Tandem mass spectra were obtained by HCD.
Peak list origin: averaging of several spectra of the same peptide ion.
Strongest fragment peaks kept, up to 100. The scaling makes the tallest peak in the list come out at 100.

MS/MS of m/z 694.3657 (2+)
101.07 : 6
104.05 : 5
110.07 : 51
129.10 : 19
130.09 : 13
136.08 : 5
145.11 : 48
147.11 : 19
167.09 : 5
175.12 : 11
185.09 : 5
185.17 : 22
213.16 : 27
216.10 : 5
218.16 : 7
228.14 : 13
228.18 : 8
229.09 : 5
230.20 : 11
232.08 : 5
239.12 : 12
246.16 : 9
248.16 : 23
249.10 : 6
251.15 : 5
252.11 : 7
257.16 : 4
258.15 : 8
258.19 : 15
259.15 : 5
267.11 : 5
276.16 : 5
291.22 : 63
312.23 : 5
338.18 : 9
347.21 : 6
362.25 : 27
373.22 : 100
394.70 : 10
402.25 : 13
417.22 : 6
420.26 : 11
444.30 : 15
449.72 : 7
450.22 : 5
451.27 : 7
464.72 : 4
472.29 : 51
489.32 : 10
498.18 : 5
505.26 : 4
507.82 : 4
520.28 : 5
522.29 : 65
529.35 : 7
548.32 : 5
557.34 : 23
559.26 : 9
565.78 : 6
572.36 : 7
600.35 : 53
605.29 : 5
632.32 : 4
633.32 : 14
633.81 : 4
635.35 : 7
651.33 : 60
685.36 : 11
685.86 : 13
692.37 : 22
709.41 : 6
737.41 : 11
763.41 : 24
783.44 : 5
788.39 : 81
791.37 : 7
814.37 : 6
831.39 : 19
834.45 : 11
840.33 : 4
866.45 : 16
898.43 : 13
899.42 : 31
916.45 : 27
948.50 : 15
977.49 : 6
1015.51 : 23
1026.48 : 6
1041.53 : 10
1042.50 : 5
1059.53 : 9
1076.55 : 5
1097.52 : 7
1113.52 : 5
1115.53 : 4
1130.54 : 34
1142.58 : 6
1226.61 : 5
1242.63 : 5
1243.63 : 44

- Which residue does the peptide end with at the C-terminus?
  K = lysine.

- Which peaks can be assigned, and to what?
  291.22 -> y1 +K[+144.1021], 362.25 -> y2 +A, 522.29 -> y3 +C[+57.0215], 651.33 -> y4 +E, 788.39 -> y5 +H, 394.70 -> y5(2+), 916.45 -> y6 +Q, 1015.51 -> y7 +V, 1130.54 -> y8 +D, 565.78 -> y8(2+), 258.19 -> b1 +[+144.1021]-I, 373.22 -> b2 +D, 472.29 -> b3 +V, 600.35 -> b4 +Q, 737.41 -> b5 +H, 866.45 -> b6 +E, 1026.48 -> b7 +C[+57.0215], 1097.52 -> b8 +A, 505.26 -> y3-NH3, 633.32 -> y4-H2O, 898.43 -> y6-H2O, 899.42 -> y6-NH3, 449.72 -> y6-H2O(2+), 450.22 -> y6-NH3(2+), 1113.52 -> y8-NH3, 230.20 -> a1, 444.30 -> a3, 572.36 -> a4, 709.41 -> a5, 685.36 -> p-H2O(2+), 685.86 -> p-NH3(2+), 228.14 -> int(VQ), 232.08 -> int(C[+57.0215]A), 239.12 -> int(HE-CO), 249.10 -> int(HE-H2O), 267.11 -> int(HE), 498.18 -> int(HEC[+57.0215]A), 101.07 -> Imm-Q, 110.07 -> Imm-H, 145.11 -> cleaved tag

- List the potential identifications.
  [+144.1021]-IDVQHEC[+57.0215]AK[+144.1021] (0.99)

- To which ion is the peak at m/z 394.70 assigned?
  m/z 394.70, ion y5(2+), the last 5 residues (HECAK), charge 2+.

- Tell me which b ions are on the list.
  b1, b2, b3, b4, b5, b6, b7 and b8.